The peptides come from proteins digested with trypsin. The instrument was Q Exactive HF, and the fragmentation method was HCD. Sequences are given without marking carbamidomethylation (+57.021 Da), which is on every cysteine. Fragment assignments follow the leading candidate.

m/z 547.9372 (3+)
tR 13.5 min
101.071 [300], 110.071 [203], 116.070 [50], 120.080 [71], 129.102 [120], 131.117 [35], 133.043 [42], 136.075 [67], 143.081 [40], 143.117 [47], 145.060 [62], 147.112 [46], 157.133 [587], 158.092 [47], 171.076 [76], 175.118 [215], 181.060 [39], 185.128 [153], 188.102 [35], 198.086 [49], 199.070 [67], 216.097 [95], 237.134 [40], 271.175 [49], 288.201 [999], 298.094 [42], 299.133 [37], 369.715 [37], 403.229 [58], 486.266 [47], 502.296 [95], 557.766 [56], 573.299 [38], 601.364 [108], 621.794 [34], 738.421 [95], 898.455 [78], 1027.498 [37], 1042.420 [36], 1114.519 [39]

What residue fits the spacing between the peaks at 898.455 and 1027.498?
Delta = 129.043; match: glutamate (E) (residue mass 129.043).

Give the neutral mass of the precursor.
Subtract 1.00728 from the m/z and multiply the result by 3: 1640.790 Da.

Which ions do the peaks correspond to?
175.12: y1, 288.20: y2, 403.23: y3, 502.30: y4, 601.36: y5, 738.42: y6, 369.72: y6^2, 898.46: y7, 1027.50: y8, 1114.52: y9, 557.77: y9^2, 621.79: y11^2, 185.13: b2, 158.09: y1-NH3, 271.18: y2-NH3, 157.13: a2, 145.06: internal-SG, 188.10: internal-QS-CO, 198.09: internal-QS-H2O, 216.10: internal-QS, 237.13: internal-HV, 298.09: internal-CH, 101.07: imm(Q), 110.07: imm(H), 133.04: imm(C(cam))

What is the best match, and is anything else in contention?
ALQSGASECHVVDLR (prob. 99%)

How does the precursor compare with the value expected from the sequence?
Theoretical m/z 547.9386; mass error -2.6 ppm.

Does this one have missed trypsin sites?
Zero missed sites.

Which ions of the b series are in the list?
b2.